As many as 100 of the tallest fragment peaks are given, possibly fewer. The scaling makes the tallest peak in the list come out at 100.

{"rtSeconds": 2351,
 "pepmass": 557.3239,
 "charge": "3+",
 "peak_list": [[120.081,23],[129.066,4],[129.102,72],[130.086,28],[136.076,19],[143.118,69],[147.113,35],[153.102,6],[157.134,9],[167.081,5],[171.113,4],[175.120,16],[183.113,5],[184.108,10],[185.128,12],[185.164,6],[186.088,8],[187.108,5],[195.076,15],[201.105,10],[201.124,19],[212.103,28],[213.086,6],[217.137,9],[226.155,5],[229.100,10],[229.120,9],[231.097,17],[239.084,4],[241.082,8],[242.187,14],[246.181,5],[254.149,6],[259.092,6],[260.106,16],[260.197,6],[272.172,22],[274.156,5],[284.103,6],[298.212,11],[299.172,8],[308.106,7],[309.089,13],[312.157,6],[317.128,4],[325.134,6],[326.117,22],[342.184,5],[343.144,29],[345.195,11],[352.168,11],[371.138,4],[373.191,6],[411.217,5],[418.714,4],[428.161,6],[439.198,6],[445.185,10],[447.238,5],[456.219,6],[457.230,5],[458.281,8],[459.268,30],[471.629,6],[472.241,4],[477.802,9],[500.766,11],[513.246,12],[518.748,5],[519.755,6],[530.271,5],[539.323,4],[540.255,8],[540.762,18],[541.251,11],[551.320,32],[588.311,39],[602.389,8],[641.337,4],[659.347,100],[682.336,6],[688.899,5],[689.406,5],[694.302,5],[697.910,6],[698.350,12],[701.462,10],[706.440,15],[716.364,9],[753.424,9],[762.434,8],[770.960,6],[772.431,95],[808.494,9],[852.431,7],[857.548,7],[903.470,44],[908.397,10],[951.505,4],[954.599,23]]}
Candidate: EEAMK(me)IPGVVK(me)LAEK, moderate; or EEAMK(me)IPGVVKLAE(me)K, very weak
What each peak is for the first candidate: 129.102 [y1-H2O]; 130.086 [y1-NH3]; 147.113 [y1]; 231.097 [a2]; 241.082 [b2-H2O]; 259.092 [b2]; 477.802 [y9 2+]; 551.320 [parent-H2O 3+]; 602.389 [y5]; 688.899 [b13-H2O 2+]; 689.406 [b13-H2O 2+ 13C]; 697.910 [b13 2+]; 698.350 [b6-H2O]; 701.462 [y6]; 706.440 [y13 2+]; 716.364 [b6]; 753.424 [b14-H2O 2+]; 762.434 [b14 2+]; 770.960 [y14 2+]; 852.431 [b8-H2O]; 857.548 [y8]; 951.505 [b9-H2O]; 954.599 [y9]

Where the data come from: Experimental condition: organism: Metallosphaera javensis and Candidatus Micrarchaeota ARM-1; material: whole cells; treatment: co-culture with symbiont ARM-1. Cleaved with trypsin. Acquisition details: instrument Orbitrap Exploris 480, fragmentation HCD.